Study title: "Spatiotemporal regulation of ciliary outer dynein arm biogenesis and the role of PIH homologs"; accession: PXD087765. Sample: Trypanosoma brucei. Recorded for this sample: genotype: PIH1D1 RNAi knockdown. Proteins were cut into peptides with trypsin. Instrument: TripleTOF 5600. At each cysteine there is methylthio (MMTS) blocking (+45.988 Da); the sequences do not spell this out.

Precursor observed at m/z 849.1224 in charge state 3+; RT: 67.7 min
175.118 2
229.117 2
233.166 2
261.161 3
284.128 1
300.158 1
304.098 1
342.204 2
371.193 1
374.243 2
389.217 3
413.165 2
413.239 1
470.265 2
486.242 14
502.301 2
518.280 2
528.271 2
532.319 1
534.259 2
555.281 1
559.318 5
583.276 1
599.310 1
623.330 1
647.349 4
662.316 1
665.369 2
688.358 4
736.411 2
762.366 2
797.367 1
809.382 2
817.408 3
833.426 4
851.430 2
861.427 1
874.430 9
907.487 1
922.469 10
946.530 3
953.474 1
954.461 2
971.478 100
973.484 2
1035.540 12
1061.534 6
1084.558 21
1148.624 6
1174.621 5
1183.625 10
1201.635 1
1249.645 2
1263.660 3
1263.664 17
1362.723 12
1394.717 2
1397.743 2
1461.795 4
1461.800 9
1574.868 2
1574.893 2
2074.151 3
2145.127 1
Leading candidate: IFLQYADALLDVVIPGEEGIVDR [99%]
Modified residues: none | Calculated mass: 2544.3476 Da | Error: -0.9 ppm | Matched intensity: 84% | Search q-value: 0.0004 | Residues whose order the peaks leave open: I1-F2, G19-I20, V21-D22
Peak labels:
- y1+, 175.118
- LD internal, 229.117
- a2+, 233.166
- b2+, 261.161
- PGE internal, 284.128
- DAL internal, 300.158
- LLD internal, 342.204
- y3-H2O+, 371.193
- b3+, 374.243
- y3+, 389.217
- PGEE internal, 413.165
- DALL internal, 413.239
- y9++, 486.242
- b4+, 502.301
- y10-NH3++, 534.259
- y5+, 559.318
- PGEEGI internal, 583.276
- b5-H2O+, 647.349
- b5+, 665.369
- y6+, 688.358
- b6+, 736.411
- y7+, 817.408
- b7-H2O+, 833.426
- b7+, 851.430
- y8+, 874.430
- b8+, 922.469
- y9-H2O+, 953.474
- y9-NH3+, 954.461
- y9+, 971.478
- b9+, 1035.540
- y10+, 1084.558
- b10+, 1148.624
- y11+, 1183.625
- b11+, 1263.664
- b12+, 1362.723
- y13+, 1397.743
- b13+, 1461.800
- b14+, 1574.893